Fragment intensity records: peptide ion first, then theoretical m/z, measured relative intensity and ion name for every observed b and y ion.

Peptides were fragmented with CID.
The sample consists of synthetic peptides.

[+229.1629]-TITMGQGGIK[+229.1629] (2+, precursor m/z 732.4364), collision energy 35
331.218	53	b1
376.276	74	y1
444.302	52	b2
460.265	2	y7²⁺
489.360	12	y2
510.789	2	y8²⁺
545.350	63	b3
546.381	36	y3
567.331	1	y9²⁺
603.403	70	y4
676.390	50	b4
788.483	100	y6
861.470	48	b6
918.492	21	b7
919.523	60	y7
975.513	27	b8
1020.571	99	y8
1088.597	49	b9
1133.655	48	y9

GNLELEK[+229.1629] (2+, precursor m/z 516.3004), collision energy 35
172.072	5	b2
285.156	12	b3
374.226	2	y4²⁺
376.276	97	y1
414.198	35	b4
430.768	30	y5²⁺
487.790	15	y6²⁺
505.318	100	y2
527.282	29	b5
618.402	72	y3
656.325	42	b6
747.445	27	y4
860.529	2	y5

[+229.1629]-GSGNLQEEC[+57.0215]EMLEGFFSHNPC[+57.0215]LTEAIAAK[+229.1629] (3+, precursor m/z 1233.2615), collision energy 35
374.224	1	b2
376.276	7	y1
431.245	2	b3
447.313	7	y2
518.350	16	y3
523.326	2	y8²⁺
545.288	5	b4
603.342	3	y9²⁺
631.434	8	y4
651.868	1	y10²⁺
658.372	9	b5
702.471	13	y5
708.890	1	y11²⁺
777.419	6	y12²⁺
786.431	19	b6
820.935	6	y13²⁺
831.514	7	y6
894.469	5	y14²⁺
915.473	15	b7
932.561	19	y7
968.003	4	y15²⁺
996.514	14	y16²⁺
1044.516	19	b8
1045.646	22	y8
1061.035	5	y17²⁺
1117.578	6	y18²⁺
1141.506	8	b18²⁺
1183.098	8	y19²⁺
1198.528	75	b19²⁺
1204.547	11	b9
1205.676	13	y9
1247.054	3	b20²⁺
1247.619	5	y20²⁺
1302.729	100	y10
1327.070	4	b21²⁺
1327.634	8	y21²⁺
1333.589	15	b10
1383.612	8	b22²⁺
1392.156	2	y22²⁺
1416.772	31	y11
1434.135	2	b23²⁺
1456.677	5	y23²⁺
1464.630	18	b11
1498.657	11	b24²⁺
1520.706	3	y24²⁺
1534.175	4	b25²⁺
1553.831	7	y12
1577.248	2	y25²⁺
1577.714	15	b12
1590.717	11	b26²⁺
1626.236	3	b27²⁺
1634.270	1	y26²⁺
1640.863	7	y13
1661.754	6	b28²⁺
1662.781	10	y27²⁺
1706.297	2	y28²⁺
1706.756	19	b13
1763.778	8	b14
1787.931	3	y14
1910.846	9	b15
1992.021	1	y16

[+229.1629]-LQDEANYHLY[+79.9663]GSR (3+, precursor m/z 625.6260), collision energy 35
262.151	3	y2
319.172	9	y3
338.147	1	y5²⁺
343.254	7	b1
406.676	44	y6²⁺
471.313	14	b2
488.208	27	y7²⁺
545.229	21	y8²⁺
562.202	57	y4
580.748	15	y9²⁺
586.340	100	b3
600.796	53	b8²⁺
645.269	20	y10²⁺
657.338	25	b9²⁺
675.286	77	y5
702.783	5	y11²⁺
715.382	44	b4
766.812	2	y12²⁺
778.853	15	b10²⁺
786.419	31	b5
807.364	23	b11²⁺
812.345	39	y6
850.880	12	b12²⁺
900.462	40	b6
975.408	6	y7
1063.526	35	b7
1089.451	3	y8
1160.488	1	y9